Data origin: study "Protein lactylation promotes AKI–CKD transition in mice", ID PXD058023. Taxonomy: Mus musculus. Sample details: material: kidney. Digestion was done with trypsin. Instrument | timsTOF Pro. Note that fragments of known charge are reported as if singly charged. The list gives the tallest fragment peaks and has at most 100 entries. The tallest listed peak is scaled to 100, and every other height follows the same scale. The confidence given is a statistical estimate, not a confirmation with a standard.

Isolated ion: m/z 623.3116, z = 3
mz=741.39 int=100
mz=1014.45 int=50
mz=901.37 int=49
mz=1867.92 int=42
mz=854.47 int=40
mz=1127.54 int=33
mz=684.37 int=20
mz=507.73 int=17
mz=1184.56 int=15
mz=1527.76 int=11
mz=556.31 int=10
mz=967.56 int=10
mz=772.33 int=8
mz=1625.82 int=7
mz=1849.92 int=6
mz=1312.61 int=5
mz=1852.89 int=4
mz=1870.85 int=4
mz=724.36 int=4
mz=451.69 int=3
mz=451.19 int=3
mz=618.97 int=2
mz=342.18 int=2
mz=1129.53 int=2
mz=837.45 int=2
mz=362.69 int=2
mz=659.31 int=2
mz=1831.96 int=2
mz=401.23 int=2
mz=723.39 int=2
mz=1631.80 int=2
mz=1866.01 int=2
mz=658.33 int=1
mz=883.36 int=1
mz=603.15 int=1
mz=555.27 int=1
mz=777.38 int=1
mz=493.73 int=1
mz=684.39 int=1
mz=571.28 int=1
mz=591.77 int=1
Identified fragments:
342.18 y3+ +VSH
556.31 y4+ +K(hib)
684.37 y5+ +Q
741.39 y6+ +G
854.47 y7+ +I
967.56 y8+ +L
1631.80 y14+
772.33 b7+
901.37 b8+ +E
451.19 b8++
1014.45 b9+ +L
507.73 b9++
1127.54 b10+ +I
1184.56 b11+ +G
1312.61 b12+ +Q
1625.82 b14+ +K(hib)V
724.36 y6-NH3+
362.69 y6-NH3++
837.45 y7-NH3+
883.36 b8-H2O+
555.27 b10-H2O++
1867.92 prec+
451.69 b8++ 13C
Call: HVFGESDELIGQK(hib)VSH
Match probability: 90%
Elemental formula: C82H126N22O28
Calculated mass: 1866.9112 Da
Mass error: +1.0 ppm
Bonds covered: 9 of 15
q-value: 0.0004
Taxon: Mus musculus
Precursor neutral mass: 1866.913 Da
Stretches of unproven order: H1-V2, F3-D7, S15-H16